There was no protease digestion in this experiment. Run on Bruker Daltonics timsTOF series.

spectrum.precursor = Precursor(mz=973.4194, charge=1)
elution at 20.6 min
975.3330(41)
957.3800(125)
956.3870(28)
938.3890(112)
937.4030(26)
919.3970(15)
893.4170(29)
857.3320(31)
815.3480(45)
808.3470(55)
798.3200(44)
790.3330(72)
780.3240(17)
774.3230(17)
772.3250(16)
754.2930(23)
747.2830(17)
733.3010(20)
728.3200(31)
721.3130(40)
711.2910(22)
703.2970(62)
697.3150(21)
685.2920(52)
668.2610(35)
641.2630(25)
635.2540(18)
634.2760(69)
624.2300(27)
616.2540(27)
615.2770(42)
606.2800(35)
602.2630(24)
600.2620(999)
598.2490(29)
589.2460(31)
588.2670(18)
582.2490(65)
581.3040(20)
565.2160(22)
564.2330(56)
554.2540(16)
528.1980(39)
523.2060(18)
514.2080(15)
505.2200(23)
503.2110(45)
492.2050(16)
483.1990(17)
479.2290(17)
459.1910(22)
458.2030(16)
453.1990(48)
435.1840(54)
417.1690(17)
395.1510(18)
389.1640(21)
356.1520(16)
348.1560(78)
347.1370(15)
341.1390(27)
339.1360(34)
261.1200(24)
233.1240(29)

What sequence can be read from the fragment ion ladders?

The neutral mass of the precursor (m/z 973.4194, 1+) is 972.412 Da.

Reading from the C-terminal end, the y series starts at water plus a proton (19.018):
y? 503.2110: +484.1932 = an open gap
y? 600.2620: +97.0510 = P
y? 728.3200: +128.0580 = Q
y? 815.3480: +87.0280 = S
How far from the last y ion to MH+? 158.07 = a gap that may be A + S, or G + T (this step gives no order)

For the b series, read from the N-terminus and start from a proton (1.007):
b? 634.2760: +633.2687 = an open gap
b? 721.3130: +87.0370 = S
b? 808.3470: +87.0340 = S
Subtract the last b ion from the whole peptide (MH+, less water): 147.06 = F

The complement of y 503.2110 lies 163.06 from b 634.2760: Y

Sequence with mass gaps: [158.07 Da]SQPYSSF.

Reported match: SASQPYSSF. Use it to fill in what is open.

SA accounts for the 158.07 gap (calc. 158.069).
Its calculated mass is 972.419 Da, and the precursor gives 972.412.

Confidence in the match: confident
Marked peaks: 233.1240 internal-PY-CO; 261.1200 internal-PY; 348.1560 internal-PYS; 356.1520 b4-H2O; 435.1840 internal-PYSS; 453.1990 b5-H2O; 503.2110 y4; 582.2490 y5-H2O; 600.2620 y5; 606.2800 a6; 616.2540 b6-H2O; 634.2760 b6; 703.2970 b7-H2O; 711.2910 y6-NH3; 721.3130 b7; 728.3200 y6; 790.3330 b8-H2O; 798.3200 y7-NH3; 808.3470 b8; 815.3480 y7; 956.3870 precursor-NH3